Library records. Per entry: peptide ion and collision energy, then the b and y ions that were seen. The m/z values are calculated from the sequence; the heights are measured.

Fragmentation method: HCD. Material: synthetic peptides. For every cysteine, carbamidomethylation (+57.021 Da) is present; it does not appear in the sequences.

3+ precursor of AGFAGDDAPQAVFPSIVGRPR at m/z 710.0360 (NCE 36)
(129.066; 4) "b2";
(175.119; 14) "y1";
(272.172; 7) "y2";
(276.134; 37) "b3";
(347.171; 4) "b4";
(441.269; 14) "y8²⁺";
(485.294; 3) "y4";
(514.804; 11) "y9²⁺";
(564.338; 5) "y10²⁺";
(599.856; 12) "y11²⁺";
(663.886; 9) "y12²⁺";
(712.412; 93) "y13²⁺";
(747.931; 100) "y14²⁺";
(805.444; 41) "y15²⁺";
(862.958; 16) "y16²⁺";
(881.532; 36) "y8";
(891.468; 75) "y17²⁺";
(926.987; 44) "y18²⁺";
(1028.600; 18) "y9";
(1127.668; 6) "y10";
(1198.705; 5) "y11"

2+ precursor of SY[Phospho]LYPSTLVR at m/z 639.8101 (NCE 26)
(175.119; 2) "y1";
(274.187; 1) "y2";
(331.069; 37) "b2";
(336.706; 1) "y6²⁺";
(387.271; 1) "y3";
(418.237; 1) "y7²⁺";
(444.153; 60) "b3";
(488.319; 1) "y4";
(575.351; 4) "y5";
(607.216; 15) "b4";
(672.404; 100) "y6";
(835.467; 24) "y7";
(948.551; 19) "y8"

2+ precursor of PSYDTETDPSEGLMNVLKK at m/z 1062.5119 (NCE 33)
(147.113; 19) "y1";
(185.092; 37) "b2";
(275.208; 17) "y2";
(348.155; 12) "b3";
(388.292; 15) "y3";
(463.182; 67) "b4";
(487.360; 11) "y4";
(564.230; 14) "b5";
(601.403; 13) "y5";
(693.273; 10) "b6";
(732.444; 7) "y6";
(902.549; 16) "y8";
(909.347; 34) "b8";
(1215.677; 100) "y11";
(1330.703; 13) "y12";
(1431.751; 19) "y13";
(1560.794; 9) "y14"

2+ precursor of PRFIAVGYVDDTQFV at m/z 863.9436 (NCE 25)
(118.086; 8) "y1";
(254.161; 12) "b2";
(265.155; 100) "y2";
(371.224; 27) "b7²⁺";
(393.213; 21) "y3";
(452.756; 10) "b8²⁺";
(514.314; 36) "b4";
(559.803; 19) "b10²⁺";
(585.351; 45) "b5";
(617.317; 20) "b11²⁺";
(667.841; 57) "b12²⁺";
(684.419; 98) "b6";
(731.870; 85) "b13²⁺";
(741.441; 11) "b7";
(805.404; 75) "b14²⁺";
(904.504; 46) "b8";
(1003.572; 71) "b9";
(1118.599; 34) "b10";
(1233.626; 21) "b11";
(1334.674; 23) "b12";
(1462.733; 33) "b13"

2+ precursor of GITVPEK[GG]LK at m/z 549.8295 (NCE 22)
(147.113; 1) "y1";
(171.113; 5) "b2";
(272.160; 20) "b3";
(364.719; 13) "y5²⁺";
(371.229; 12) "b4";
(414.253; 3) "y6²⁺";
(464.777; 9) "y7²⁺";
(631.377; 1) "y4";
(728.430; 100) "y5";
(827.499; 9) "y6";
(928.546; 15) "y7";
(952.546; 1) "b8"

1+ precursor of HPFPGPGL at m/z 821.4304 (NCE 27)
(235.119; 15) "b2";
(286.176; 18) "y3";
(343.198; 12) "y4";
(382.187; 26) "b3";
(440.250; 100) "y5";
(479.240; 2) "b4";
(536.262; 2) "b5";
(587.319; 93) "y6";
(684.372; 18) "y7";
(690.336; 6) "b7"

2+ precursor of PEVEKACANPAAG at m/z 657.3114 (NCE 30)
(147.076; 7) "y2";
(218.114; 5) "y3";
(227.103; 77) "b2";
(315.166; 100) "y4";
(326.171; 27) "b3";
(429.209; 7) "y5";
(443.210; 14) "b8²⁺";
(455.214; 25) "b4";
(500.232; 40) "b9²⁺";
(548.758; 89) "b10²⁺";
(583.309; 16) "b5";
(584.277; 85) "b11²⁺";
(619.795; 38) "b12²⁺";
(654.346; 13) "b6";
(859.409; 7) "y9";
(885.413; 17) "b8";
(988.452; 11) "y10";
(999.456; 89) "b9";
(1087.520; 20) "y11";
(1216.563; 7) "y12"